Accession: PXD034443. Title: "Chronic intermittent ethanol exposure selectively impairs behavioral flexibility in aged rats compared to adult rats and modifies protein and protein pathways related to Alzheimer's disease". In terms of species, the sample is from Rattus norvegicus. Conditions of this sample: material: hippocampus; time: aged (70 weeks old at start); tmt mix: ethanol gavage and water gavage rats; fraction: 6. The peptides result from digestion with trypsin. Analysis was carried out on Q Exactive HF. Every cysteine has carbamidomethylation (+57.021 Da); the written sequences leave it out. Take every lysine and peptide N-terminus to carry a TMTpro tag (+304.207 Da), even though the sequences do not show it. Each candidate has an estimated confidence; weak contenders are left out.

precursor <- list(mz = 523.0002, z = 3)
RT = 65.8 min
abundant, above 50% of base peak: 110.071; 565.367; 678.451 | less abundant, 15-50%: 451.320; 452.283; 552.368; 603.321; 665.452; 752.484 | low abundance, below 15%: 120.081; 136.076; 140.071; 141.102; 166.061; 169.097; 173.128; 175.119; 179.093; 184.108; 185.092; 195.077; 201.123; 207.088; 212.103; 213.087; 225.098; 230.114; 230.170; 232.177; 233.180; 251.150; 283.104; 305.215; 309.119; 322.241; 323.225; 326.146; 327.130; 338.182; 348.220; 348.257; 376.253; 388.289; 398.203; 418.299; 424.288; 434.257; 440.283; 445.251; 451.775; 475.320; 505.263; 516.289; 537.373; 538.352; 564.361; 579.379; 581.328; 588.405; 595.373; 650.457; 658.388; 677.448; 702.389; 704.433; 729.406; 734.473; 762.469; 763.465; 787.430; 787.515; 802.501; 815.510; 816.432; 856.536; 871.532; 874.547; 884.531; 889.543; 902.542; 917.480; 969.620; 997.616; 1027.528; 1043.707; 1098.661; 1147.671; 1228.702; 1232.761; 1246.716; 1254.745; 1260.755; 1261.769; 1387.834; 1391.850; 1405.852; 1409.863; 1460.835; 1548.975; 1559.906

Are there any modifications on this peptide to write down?
None.

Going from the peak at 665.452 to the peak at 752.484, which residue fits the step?
Here the gap is 87.032, a match for serine (S) with its residue mass of 87.032.

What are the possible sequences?
FLLHSLTK (0.99)

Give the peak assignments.
110.071 Imm-H
120.081 Imm-F
173.128 internal SL-CO
201.123 internal SL
207.088 internal HS-H2O
225.098 internal HS
251.150 internal LH
305.215 cleaved tag
338.182 internal LHS
424.288 a(1)
451.320 y(1)
451.775 b(5)++
452.283 b(1)
537.373 a(2)
552.368 y(2)
565.367 b(2)
650.457 a(3)
665.452 y(3)
678.451 b(3)
734.473 y(4)-H2O
752.484 y(4)
787.515 a(4)
815.510 b(4)
871.532 y(5)-H2O
874.547 a(5)
884.531 b(5)-H2O
889.543 y(5)
902.542 b(5)
997.616 b(6)-H2O
1098.661 b(7)-H2O

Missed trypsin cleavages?
Missed cleavages: none.